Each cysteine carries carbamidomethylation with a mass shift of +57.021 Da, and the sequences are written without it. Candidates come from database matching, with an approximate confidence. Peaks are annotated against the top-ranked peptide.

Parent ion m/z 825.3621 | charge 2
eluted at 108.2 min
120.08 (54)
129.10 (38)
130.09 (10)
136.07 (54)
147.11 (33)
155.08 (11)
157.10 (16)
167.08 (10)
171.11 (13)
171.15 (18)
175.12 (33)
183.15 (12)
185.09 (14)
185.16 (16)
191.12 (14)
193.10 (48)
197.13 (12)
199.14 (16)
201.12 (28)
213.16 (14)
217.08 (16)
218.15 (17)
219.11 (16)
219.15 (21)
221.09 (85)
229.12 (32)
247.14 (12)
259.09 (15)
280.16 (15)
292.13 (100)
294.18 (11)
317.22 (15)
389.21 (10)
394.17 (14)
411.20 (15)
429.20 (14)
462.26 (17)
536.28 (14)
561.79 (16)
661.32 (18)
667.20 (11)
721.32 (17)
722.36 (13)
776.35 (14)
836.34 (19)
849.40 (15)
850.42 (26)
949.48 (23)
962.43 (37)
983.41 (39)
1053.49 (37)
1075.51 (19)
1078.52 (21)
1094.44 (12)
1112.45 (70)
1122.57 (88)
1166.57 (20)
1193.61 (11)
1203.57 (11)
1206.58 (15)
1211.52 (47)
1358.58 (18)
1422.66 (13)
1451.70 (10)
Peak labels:
y1: 147.11
y2: 218.15
y3: 317.22
y6: 721.32
y7: 836.34
y8: 983.41
y9: 1112.45
y10: 1211.52
y11: 1358.58
b2: 221.09
b3: 292.13
y1-H2O: 129.10
y1-NH3: 130.09
y2-NH3: 201.12
y9-H2O: 1094.44
a2: 193.10
int VA: 171.11
int AF-CO: 191.12
int AF: 219.11
int FV-CO: 219.15
int VE: 229.12
int FV: 247.14
Imm-F: 120.08
Imm-Y: 136.07
Rank 1: GYAFVEFDCDEVAK
Chance of being right: 99%
Next best: n/a
Mods: only the fixed ones
Elemental formula: C74H104N16O25S
Calculated monoisotopic mass: 1648.7079 Da
Share of listed intensity explained: 53%
Bond coverage: 10 of 13
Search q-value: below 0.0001
Protein: Nucleolar protein interacting with the FHA domain of MKI67 (NIFK, A0A671WX31)
Species: Sparus aurata
Observed mass: 1648.710 Da

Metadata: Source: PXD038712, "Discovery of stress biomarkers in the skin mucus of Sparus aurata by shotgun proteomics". Sample: Sparus aurata. Conditions of this sample: material: skin mucus; treatment: hypoxia. The enzyme used for digestion was trypsin. Mass spectrometer used: Q Exactive.